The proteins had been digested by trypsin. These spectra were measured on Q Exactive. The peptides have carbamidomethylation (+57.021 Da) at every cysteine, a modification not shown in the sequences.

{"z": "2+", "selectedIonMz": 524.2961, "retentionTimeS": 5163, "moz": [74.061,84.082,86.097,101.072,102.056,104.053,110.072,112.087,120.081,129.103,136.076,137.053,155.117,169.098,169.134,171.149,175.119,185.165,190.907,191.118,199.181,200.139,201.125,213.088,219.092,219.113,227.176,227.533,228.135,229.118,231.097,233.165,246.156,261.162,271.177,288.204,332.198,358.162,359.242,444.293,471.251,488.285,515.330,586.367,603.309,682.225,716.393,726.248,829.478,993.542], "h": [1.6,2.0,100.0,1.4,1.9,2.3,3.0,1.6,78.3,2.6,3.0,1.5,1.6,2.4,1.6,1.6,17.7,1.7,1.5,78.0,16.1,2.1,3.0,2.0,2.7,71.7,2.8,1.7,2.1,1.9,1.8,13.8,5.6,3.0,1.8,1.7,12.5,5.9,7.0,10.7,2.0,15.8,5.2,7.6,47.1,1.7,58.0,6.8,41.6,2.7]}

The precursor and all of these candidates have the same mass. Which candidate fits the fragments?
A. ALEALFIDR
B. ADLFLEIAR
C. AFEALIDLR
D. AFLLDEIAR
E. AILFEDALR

Candidate D. The b and y ion matches total 2 for A, 4 for B, 4 for C, 9 for D and 4 for E.

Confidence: very high
Fragment annotation: y1 (175.119); y2 (246.156); y3 (359.242); y4 (488.285); y5 (603.309); y6 (716.393); y7 (829.478); b2 (219.113); b3 (332.198); a2 (191.118); internal LL-CO (199.181); internal LD-CO (201.125); internal LL (227.176); internal LD (229.118); internal FL-CO (233.165); internal FL (261.162); internal LDE (358.162); imm. L/I (86.097); imm. E (102.056); imm. R-NH3 (112.087); imm. F (120.081)